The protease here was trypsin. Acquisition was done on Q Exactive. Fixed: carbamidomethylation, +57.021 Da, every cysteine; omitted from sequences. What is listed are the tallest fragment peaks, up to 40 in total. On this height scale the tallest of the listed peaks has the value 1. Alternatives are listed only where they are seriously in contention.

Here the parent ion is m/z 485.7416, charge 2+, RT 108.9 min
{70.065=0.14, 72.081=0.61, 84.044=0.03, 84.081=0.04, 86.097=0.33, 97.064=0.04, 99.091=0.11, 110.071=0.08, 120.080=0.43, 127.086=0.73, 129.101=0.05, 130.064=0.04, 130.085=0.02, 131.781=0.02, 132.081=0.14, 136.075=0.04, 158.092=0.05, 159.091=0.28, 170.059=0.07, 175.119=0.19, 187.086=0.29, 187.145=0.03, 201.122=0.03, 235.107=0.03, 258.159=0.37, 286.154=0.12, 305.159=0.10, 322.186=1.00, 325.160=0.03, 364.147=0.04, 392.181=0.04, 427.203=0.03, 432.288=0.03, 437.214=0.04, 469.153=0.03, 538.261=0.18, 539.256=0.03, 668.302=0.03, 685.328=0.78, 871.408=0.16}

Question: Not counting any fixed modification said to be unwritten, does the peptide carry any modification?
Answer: None to report.

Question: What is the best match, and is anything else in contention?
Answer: VWFTDFR, probability 99%

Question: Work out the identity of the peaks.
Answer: 72.081 V immonium, 120.080 F immonium, 158.092 y(1)-NH3, 159.091 W immonium, 175.119 y(1), 258.159 a(2), 286.154 b(2), 305.159 y(2)-NH3, 322.186 y(2), 364.147 internal FTD, 427.203 y(6)-H2O^2, 437.214 y(3), 538.261 y(4), 668.302 y(5)-NH3, 685.328 y(5), 871.408 y(6)

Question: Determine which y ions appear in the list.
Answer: y1, y2, y3, y4, y5 and y6.

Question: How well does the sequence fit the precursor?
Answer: The error is -2.3 ppm relative to the theoretical m/z of 485.7427.